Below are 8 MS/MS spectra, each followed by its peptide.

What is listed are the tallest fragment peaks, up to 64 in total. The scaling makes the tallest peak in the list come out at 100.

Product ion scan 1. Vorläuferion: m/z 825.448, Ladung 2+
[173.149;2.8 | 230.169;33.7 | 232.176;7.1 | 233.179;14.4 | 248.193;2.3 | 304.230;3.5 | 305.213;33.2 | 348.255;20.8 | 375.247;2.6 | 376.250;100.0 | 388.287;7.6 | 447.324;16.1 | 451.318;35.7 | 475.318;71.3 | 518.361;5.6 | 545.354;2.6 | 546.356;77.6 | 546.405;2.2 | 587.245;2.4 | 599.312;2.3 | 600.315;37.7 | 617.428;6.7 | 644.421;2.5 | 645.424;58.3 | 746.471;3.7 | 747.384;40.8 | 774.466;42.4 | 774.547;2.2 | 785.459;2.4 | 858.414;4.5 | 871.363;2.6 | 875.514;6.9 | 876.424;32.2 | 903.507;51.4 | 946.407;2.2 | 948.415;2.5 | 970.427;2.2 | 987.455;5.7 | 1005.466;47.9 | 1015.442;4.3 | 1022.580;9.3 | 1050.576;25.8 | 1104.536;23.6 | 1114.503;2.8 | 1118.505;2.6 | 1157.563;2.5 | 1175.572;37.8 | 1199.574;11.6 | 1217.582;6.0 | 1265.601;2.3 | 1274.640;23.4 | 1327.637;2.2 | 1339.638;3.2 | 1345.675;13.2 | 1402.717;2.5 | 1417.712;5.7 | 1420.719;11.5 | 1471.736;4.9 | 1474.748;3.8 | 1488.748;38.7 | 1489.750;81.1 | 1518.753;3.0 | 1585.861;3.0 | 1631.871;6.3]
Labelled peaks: y1+ +K[+304.2071] (451.318); y2+ +C[+45.9877] (600.315); y3+ +F (747.384); y4+ +E (876.424); y5+ +E (1005.466); y6+ +V (1104.536); y7+ +A (1175.572); y8+ +V (1274.640); b1+ +[+304.2071]-A (376.250); b2+ +V (475.318); b3+ +A (546.356); b4+ +V (645.424); b5+ +E (774.466); b6+ +E (903.507); b7+ +F (1050.576); b8+ +C[+45.9877] (1199.574); y4-H2O+ (858.414); y5-H2O+ (987.455); y7-H2O+ (1157.563); a1+ (348.255); a2+ (447.324); a3+ (518.361); a4+ (617.428); a5+ (746.471); a6+ (875.514); a7+ (1022.580); intact tag (305.213)
Proposed peptide: [+304.2071]-AVAVEEFC[+45.9877]K[+304.2071], 0.90

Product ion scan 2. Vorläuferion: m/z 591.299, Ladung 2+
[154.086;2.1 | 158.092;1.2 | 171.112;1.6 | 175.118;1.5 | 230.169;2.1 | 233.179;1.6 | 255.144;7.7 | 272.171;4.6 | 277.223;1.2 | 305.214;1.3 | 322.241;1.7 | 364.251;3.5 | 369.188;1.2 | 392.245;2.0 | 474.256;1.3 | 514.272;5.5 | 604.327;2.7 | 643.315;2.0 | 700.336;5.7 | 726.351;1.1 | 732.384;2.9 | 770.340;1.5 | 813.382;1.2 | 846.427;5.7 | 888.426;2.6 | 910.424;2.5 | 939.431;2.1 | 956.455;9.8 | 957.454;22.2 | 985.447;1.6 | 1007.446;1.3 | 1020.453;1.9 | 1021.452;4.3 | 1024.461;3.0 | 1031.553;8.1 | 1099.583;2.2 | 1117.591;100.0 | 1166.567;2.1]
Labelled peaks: y1+ +R (175.118); y2+ +P (272.171); y4+ +QN (514.272); y5+ +E (643.315); b1+ +[TMTpro]-S (392.245); b5+ (910.424); y1-NH3+ (158.092); y2-NH3+ (255.144); y3-NH3+ (369.188); y6-CH4SO+ (726.351); b3-CH4SO+ (604.327); b4-CH4SO+ (732.384); b5-CH4SO+ (846.427); a1+ (364.251); intact tag (305.214)
Proposed peptide: [TMTpro]-SM[Oxidation]EQNPR, 0.90
PTMs: a TMTpro tag on the N-terminus and oxidation on M2 | Molecular formula: C41[13C]7H81N13[15N]2O17S

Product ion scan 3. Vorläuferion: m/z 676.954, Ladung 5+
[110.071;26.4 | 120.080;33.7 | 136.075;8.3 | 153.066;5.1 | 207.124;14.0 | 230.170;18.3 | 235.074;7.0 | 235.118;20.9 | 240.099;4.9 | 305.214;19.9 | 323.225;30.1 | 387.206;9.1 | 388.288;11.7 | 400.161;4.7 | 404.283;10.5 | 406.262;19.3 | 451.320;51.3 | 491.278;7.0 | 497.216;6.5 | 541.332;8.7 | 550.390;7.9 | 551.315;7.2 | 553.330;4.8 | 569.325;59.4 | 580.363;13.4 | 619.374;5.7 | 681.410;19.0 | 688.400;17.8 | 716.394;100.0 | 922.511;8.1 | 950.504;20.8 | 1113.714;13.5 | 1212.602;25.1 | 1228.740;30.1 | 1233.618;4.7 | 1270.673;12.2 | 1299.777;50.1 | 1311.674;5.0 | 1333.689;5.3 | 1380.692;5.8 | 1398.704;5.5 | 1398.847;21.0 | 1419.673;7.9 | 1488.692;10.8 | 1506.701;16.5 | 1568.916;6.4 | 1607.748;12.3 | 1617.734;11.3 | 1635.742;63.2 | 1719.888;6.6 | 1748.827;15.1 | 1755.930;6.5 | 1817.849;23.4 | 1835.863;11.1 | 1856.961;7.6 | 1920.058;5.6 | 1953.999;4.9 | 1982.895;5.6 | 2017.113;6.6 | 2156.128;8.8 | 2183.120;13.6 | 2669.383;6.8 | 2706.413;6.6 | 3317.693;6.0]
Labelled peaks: y1+ +K[+304.2071] (451.320); y2+ +E (580.363); y3+ +T (681.410); y4+ +K[+304.2071] (1113.714); y5+ +D (1228.740); y6+ +A (1299.777); y7+ +V (1398.847); b1+ +[+304.2071]-V (404.283); b8+ (1270.673); b9+ +C[+45.9877] (1419.673); b10+ +S (1506.701); b11+ +E (1635.742); b12+ +L (1748.827); b13+ +S (1835.863); b14+ +M[+15.9949] (1982.895); y9-CH4SO+ (1568.916); b10-H2O+ (1488.692); b11-H2O+ (1617.734); b13-H2O+ (1817.849); a11+ (1607.748); SM[+15.9949] internal (235.074); ADK[+304.2071] internal (619.374); immonium H (110.071); intact tag (305.214)
Proposed peptide: [+304.2071]-VHTVRDEEC[+45.9877]SELSM[+15.9949]VADK[+304.2071]TEK[+304.2071], 0.90

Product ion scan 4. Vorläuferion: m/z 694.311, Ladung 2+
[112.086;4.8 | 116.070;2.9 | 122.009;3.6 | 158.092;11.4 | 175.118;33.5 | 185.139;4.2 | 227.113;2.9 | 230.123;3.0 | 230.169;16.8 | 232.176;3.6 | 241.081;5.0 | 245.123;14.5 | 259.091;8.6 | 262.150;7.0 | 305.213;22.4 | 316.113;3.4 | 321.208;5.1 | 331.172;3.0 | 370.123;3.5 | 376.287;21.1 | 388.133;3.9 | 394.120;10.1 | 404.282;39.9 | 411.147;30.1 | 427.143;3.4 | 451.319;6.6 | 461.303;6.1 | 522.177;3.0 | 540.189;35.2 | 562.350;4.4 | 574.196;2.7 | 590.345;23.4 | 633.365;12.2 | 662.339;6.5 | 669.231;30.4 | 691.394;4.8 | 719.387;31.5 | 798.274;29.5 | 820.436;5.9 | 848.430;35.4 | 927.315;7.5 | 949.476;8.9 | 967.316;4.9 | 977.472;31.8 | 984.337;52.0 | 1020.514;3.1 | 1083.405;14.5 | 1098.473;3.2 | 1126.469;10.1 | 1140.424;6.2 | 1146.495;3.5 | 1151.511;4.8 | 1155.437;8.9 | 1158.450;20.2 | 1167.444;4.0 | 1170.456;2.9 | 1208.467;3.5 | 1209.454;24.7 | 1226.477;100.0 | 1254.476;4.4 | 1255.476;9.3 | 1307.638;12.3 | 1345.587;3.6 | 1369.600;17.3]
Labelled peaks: y1+ +R (175.118); y2+ +S (262.150); y3+ +C[+45.9877] (411.147); y4+ +E (540.189); y5+ +E (669.231); y6+ +E (798.274); y7+ +E (927.315); y8+ +G (984.337); b1+ +[+304.2071]-V (404.282); b2+ +G (461.303); b3+ +E (590.345); b4+ +E (719.387); b5+ +E (848.430); b6+ +E (977.472); b7+ +C[+45.9877] (1126.469); y1-NH3+ (158.092); y2-NH3+ (245.123); y3-NH3+ (394.120); y4-H2O+ (522.177); y8-NH3+ (967.316); a1+ (376.287); a3+ (562.350); a4+ (691.394); a5+ (820.436); a6+ (949.476); a7+ (1098.473); EE-H2O internal (241.081); EE internal (259.091); GEE internal (316.113); EEE-H2O internal (370.123); EEE internal (388.133); immonium R-NH3 (112.086); intact tag (305.213)
Proposed peptide: [+304.2071]-VGEEEEC[+45.9877]SR, 0.90

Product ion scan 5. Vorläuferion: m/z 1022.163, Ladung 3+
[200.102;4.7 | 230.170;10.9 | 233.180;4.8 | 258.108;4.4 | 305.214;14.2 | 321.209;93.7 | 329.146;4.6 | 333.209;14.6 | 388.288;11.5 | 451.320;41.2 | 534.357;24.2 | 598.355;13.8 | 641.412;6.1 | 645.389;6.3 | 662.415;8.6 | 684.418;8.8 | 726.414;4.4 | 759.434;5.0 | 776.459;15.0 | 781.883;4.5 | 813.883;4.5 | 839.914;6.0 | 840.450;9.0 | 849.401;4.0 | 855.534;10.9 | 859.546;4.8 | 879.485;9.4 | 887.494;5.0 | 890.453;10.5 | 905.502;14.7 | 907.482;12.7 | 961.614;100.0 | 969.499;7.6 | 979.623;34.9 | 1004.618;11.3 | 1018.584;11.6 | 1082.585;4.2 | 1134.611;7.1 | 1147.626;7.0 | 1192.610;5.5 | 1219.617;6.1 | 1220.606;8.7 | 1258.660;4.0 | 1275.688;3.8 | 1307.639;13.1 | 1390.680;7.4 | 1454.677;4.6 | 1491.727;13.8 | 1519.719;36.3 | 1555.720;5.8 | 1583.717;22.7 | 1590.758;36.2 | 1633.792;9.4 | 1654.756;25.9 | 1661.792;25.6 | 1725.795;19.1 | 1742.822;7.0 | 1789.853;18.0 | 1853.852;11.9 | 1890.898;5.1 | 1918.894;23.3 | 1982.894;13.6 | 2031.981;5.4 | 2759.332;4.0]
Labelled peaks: y1+ +K[+304.2071] (451.320); y2+ +M[+15.9949] (598.355); y3+ +Q (726.414); y4+ +N (840.450); y5+ +E (969.499); y6+ +L (1082.585); b5+ (907.482); b8+ +PSE (1220.606); b9+ +S (1307.639); b10+ +M[+15.9949] (1454.677); b11+ +E (1583.717); b12+ +A (1654.756); b13+ +A (1725.795); b14+ +Q (1853.852); b15+ +E (1982.894); y2-CH4SO+ (534.357); y3-CH4SO+ (662.415); y4-CH4SO+ (776.459); y5-CH4SO+ (905.502); y6-CH4SO+ (1018.584); y7-CH4SO+ (1147.626); y8-CH4SO+ (1275.688); b5-NH3+ (890.453); b10-CH4SO+ (1390.680); b11-CH4SO+ (1519.719); b12-CH4SO+ (1590.758); b13-CH4SO+ (1661.792); b14-CH4SO+ (1789.853); b15-CH4SO+ (1918.894); b16-CH4SO+ (2031.981); a5+ (879.485); a8+ (1192.610); a11+ (1555.720); AQE internal (329.146); intact tag (305.214)
Proposed peptide: [+304.2071]-C[+45.9877]RPSLPSESM[+15.9949]EAAQELENQM[+15.9949]K[+304.2071], 0.90

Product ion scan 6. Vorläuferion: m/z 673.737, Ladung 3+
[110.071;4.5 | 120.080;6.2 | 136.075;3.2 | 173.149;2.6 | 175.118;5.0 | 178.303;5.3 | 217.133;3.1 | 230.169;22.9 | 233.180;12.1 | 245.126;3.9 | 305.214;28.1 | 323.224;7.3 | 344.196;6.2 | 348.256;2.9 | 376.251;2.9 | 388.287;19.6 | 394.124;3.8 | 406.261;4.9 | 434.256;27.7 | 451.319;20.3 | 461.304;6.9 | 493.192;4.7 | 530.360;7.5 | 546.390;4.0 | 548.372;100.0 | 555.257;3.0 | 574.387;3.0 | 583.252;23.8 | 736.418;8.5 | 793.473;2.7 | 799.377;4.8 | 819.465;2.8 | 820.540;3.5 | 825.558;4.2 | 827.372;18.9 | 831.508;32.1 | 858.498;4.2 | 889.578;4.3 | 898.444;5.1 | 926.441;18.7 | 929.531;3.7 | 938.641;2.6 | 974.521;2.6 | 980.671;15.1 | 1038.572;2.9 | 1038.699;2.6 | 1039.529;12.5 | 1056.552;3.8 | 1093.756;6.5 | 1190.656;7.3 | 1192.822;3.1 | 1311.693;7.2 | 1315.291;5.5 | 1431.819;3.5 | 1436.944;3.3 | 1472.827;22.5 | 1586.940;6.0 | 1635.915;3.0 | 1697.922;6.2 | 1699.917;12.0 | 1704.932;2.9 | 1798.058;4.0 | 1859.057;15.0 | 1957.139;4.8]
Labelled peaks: y1+ +K[+304.2071] (451.319); y2+ +P (548.372); y3+ +K[+304.2071] (980.671); y4+ +I (1093.756); y5+ +V (1192.822); y7+ +PF (1436.944); y8++ +C[+45.9877] (793.473); b1+ +[+304.2071]-E (434.256); b2+ +C[+45.9877] (583.252); b4+ +PF (827.372); b5+ +V (926.441); b6+ +I (1039.529); b7++ +K[+304.2071] (736.418); y2-H2O+ (530.360); a1+ (406.261); a2+ (555.257); a4+ (799.377); a5+ (898.444); PF-CO internal (217.133); PF internal (245.126); PFV internal (344.196); C[+45.9877]PF internal (394.124); C[+45.9877]PFV internal (493.192); IK[+304.2071] internal (546.390); PFVIK[+304.2071] internal (889.578); immonium F (120.080); intact tag (305.214)
Proposed peptide: [+304.2071]-EC[+45.9877]PFVIK[+304.2071]PK[+304.2071], 0.90

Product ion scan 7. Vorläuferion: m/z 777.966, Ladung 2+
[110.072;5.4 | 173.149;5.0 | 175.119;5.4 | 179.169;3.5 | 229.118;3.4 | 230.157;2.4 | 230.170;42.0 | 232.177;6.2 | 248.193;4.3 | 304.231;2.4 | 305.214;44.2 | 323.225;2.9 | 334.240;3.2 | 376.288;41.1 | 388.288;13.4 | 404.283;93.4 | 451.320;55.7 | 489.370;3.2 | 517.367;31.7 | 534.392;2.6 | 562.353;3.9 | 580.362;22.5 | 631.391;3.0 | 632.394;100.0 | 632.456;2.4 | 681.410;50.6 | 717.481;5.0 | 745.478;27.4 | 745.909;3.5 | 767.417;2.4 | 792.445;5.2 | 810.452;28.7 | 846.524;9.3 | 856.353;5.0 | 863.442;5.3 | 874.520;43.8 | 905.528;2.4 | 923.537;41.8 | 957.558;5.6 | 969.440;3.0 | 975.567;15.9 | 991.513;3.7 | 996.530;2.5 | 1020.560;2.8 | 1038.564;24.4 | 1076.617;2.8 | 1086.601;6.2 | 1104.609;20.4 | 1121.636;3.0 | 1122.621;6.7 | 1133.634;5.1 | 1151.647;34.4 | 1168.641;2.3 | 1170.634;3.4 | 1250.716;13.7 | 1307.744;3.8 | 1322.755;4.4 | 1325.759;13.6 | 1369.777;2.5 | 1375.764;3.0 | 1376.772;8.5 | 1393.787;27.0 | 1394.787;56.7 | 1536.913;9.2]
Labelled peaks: y1+ +K[TMTpro] (451.320); y2+ +E (580.362); y3+ +T (681.410); y4+ +E (810.452); y5+ +L (923.537); y6+ +D (1038.564); y7+ +L (1151.647); b1+ +[TMTpro]-V (404.283); b2+ +L (517.367); b3+ +D (632.394); b4+ +L (745.478); b5+ +E (874.520); b6+ +T (975.567); b7+ +E (1104.609); y2-H2O+ (562.353); y4-H2O+ (792.445); y5-H2O+ (905.528); y6-H2O+ (1020.560); y7-H2O+ (1133.634); b6-H2O+ (957.558); b7-H2O+ (1086.601); a1+ (376.288); a2+ (489.370); a4+ (717.481); a5+ (846.524); a7+ (1076.617); LD internal (229.118); intact tag (305.214)
Proposed peptide: [TMTpro]-VLDLETEK[TMTpro], 0.99
PTMs: a TMTpro tag on the N-terminus and a TMTpro tag on K8 | Molecular formula: C57[13C]14H121N11[15N]4O22

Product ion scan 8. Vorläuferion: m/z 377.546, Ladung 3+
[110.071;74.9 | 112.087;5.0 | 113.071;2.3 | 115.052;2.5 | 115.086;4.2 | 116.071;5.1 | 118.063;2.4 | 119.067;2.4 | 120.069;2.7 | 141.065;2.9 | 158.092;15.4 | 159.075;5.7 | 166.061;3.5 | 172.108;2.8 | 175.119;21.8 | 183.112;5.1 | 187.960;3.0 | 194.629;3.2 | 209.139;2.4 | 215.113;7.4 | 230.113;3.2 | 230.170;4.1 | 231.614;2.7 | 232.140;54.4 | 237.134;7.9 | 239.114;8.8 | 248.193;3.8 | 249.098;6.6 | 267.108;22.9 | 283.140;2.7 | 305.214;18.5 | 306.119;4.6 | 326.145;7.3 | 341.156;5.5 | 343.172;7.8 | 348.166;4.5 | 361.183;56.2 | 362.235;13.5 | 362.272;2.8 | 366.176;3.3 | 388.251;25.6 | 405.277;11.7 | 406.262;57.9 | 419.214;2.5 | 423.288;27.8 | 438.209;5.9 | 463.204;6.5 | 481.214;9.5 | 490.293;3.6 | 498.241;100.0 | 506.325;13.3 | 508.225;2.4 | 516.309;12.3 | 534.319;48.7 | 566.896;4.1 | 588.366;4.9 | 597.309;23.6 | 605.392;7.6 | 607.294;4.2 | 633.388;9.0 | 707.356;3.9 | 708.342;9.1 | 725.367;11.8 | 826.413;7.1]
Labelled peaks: y1+ +R (175.119); y2+ +G (232.140); y3+ +E (361.183); y4+ +H (498.241); y5+ +V (597.309); y6+ +Q (725.367); b1+ +[TMTpro]-T (406.262); b2+ +Q (534.319); b3+ +V (633.388); y1-NH3+ (158.092); y2-NH3+ (215.113); y3-H2O+ (343.172); y4-NH3+ (481.214); y6-H2O+ (707.356); y6-NH3+ (708.342); b2-H2O+ (516.309); a2+ (506.325); a3+ (605.392); VH-CO internal (209.139); VH internal (237.134); HE-CO internal (239.114); HE-H2O internal (249.098); HE internal (267.108); VHE-H2O internal (348.166); VHE internal (366.176); immonium H (110.071); immonium R-NH3 (112.087); intact tag (305.214)
Proposed peptide: [TMTpro]-TQVHEGR, 0.99
PTMs: a TMTpro tag on the N-terminus | Molecular formula: C41[13C]7H80N14[15N]2O15

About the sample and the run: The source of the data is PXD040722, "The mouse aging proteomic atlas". The sample derives from Mus musculus. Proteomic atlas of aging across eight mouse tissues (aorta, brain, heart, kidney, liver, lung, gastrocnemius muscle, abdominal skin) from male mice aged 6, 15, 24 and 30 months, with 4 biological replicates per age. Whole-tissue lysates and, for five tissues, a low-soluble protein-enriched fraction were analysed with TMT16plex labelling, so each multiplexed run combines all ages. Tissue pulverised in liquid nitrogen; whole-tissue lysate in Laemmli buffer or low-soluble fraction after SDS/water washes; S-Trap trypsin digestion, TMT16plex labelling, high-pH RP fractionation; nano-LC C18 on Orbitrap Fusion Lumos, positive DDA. Digestion of the proteins employed trypsin. Acquisition instrument: Orbitrap Fusion Lumos.